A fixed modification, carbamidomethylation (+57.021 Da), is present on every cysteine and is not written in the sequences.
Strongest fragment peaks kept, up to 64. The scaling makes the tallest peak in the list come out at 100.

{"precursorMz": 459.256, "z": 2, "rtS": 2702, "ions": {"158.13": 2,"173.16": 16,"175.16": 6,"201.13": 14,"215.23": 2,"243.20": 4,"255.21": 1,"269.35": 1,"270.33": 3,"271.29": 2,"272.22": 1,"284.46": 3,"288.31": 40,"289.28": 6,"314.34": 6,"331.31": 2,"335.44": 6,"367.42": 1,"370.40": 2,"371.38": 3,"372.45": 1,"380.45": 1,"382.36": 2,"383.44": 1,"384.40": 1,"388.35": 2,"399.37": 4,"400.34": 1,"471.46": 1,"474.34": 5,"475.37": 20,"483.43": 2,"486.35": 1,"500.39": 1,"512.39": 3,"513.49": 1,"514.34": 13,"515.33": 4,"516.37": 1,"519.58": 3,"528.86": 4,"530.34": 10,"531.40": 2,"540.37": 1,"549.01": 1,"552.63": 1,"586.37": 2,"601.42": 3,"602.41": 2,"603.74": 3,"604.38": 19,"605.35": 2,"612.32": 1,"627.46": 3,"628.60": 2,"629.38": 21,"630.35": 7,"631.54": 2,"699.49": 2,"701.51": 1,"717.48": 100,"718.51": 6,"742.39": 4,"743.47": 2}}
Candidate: TVLESGGVR (confidence 99%)
Modifications: none
Elemental formula: C38H68N12O14
Bond coverage: 5 of 8
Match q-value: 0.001
Measured neutral mass: 916.497 Da
Fragment matches:
y1 175.16
y5 475.37
y6 604.38
y7 717.48
b2 201.13
b5 530.34
b8 743.47
b5-18 512.39
a2 173.16
b5 M+1 531.40
y6 M+1 605.35
y7 M+1 718.51

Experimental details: Conditions of this sample: organism: Bdellovibrio bacteriovorus; material: cells; extract: sucrose gradient top fraction (soluble cytosolic proteins); method: LTQ Orbitrap Velos, CID, 120 min stepped gradient. The protein sample was treated with trypsin for digestion. Peptide fragmentation: CID. Fragment masses are of low resolution, good to about 0.5 m/z.